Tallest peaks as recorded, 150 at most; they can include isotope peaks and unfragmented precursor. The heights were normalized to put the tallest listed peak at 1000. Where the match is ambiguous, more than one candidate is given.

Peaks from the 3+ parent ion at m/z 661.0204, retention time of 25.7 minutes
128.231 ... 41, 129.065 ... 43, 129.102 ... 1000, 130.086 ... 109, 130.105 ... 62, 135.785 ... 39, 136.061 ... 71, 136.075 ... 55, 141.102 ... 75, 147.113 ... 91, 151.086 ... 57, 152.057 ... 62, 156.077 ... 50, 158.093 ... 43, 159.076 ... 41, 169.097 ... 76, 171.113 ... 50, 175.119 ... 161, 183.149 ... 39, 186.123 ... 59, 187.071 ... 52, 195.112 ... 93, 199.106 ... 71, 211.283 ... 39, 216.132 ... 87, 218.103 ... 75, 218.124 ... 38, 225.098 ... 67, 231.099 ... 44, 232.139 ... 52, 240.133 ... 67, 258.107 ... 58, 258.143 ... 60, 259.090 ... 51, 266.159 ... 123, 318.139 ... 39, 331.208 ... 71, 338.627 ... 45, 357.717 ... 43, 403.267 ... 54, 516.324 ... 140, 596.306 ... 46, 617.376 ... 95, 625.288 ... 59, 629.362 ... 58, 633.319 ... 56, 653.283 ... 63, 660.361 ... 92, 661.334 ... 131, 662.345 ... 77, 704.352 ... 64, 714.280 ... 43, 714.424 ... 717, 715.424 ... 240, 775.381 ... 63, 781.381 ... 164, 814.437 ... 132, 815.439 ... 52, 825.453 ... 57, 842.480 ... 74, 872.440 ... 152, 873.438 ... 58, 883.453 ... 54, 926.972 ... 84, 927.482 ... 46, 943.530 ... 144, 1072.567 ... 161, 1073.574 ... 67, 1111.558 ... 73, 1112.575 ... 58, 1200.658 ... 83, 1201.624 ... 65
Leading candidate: KSGEELHKETQPTGKVGR (confidence 99%)
Modifications: none; Chemical formula: C83H141N27O29; Bond coverage: 12 of 17; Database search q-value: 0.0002; Measured neutral mass: 1980.039 Da; Order not fixed by the main ion series: G3-H7, G14-K15
Labelled peaks: y1-NH3 158.093, y1 175.119, b2-NH3 199.106, b2 216.132, y2 232.139, y3 331.208, y7++ 357.717, y5 516.324, y6 617.376, y7 714.424, y7 isotope 715.424, b7 781.381, y8-NH3 825.453, y8 842.480, y16++ 883.453, y17++ 926.972, y9 943.530, y10 1072.567, y10 isotope 1073.574, y11 1200.658

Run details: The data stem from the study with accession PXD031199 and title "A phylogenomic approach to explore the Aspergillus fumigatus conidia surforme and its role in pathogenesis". Protease: trypsin. Analysis was carried out on Q Exactive HF.